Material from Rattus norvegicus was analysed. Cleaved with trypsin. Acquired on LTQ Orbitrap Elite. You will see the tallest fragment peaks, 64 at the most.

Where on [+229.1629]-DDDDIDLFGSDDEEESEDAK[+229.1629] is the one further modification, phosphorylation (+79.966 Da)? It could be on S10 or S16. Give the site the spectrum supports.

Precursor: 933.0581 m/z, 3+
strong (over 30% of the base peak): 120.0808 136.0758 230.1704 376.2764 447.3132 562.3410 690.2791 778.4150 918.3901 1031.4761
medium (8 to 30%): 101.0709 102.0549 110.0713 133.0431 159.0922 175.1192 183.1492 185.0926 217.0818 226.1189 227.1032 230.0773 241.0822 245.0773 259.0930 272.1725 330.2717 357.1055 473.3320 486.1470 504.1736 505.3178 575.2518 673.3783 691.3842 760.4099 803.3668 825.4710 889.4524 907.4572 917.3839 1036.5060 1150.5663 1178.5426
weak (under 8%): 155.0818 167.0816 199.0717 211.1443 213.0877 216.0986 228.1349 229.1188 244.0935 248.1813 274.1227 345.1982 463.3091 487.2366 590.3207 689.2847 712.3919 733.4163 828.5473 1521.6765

The ions y5 at 778.4150, y6 at 907.4572 and y7 at 1036.5060 fit S10 and not S16. Localized to S10: [+229.1629]-DDDDIDLFGS[+79.9663]DDEEESEDAK[+229.1629].

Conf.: firm, 99%
Annotated peaks: 102.0549 (immonium E) | 120.0808 (immonium F) | 199.0717 (int. ES-H2O) | 217.0818 (int. ES) | 229.1188 (int. DI) | 230.1704 (intact tag) | 241.0822 (int. EE-H2O) | 245.0773 (int. DE) | 259.0930 (int. EE) | 345.1982 (b1) | 376.2764 (y1) | 447.3132 (y2) | 562.3410 (y3) | 575.2518 (b3) | 673.3783 (y4-H2O) | 690.2791 (b4) | 691.3842 (y4) | 760.4099 (y5-H2O) | 778.4150 (y5) | 803.3668 (b5) | 889.4524 (y6-H2O) | 907.4572 (y6) | 918.3901 (b6) | 1031.4761 (b7) | 1036.5060 (y7) | 1178.5426 (b8)